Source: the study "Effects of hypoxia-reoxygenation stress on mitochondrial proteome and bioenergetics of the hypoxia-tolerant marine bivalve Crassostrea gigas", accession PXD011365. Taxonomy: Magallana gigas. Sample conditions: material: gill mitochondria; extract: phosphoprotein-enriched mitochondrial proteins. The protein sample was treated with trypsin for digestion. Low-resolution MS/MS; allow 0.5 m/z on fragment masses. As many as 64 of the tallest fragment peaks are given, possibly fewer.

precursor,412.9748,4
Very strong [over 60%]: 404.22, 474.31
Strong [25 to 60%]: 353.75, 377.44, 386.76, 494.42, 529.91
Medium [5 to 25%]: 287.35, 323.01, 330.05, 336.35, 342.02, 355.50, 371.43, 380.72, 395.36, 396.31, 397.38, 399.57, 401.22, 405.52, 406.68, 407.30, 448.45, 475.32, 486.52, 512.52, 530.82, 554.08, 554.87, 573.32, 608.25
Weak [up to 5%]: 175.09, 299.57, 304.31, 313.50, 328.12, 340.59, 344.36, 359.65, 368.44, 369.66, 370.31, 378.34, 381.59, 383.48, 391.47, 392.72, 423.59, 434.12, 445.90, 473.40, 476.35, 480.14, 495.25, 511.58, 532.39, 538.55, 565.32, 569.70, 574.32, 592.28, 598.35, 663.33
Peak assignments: 175.09 [y1]; 474.31 [y4]; 573.32 [y5]; 323.01 [y6++]; 448.45 [y9++]; 342.02 [y10+++]; 396.31 [b4-H2O]; 494.42 [b10-H2O++]; 529.91 [b11-H2O++]; 406.68 [b8++ or y12-H2O+++]; 397.38 [b4-H2O 13C]; 475.32 [y4 13C]; 574.32 [y5 13C]
Top hit: EGKVPDKGGHAVGLER - 99%
Mods: none; Elemental formula: C70H117N23O23; Monoisotopic mass: 1647.8693 Da; Error: +0.5 ppm; Organism: Magallana gigas; Neutral mass: 1647.870 Da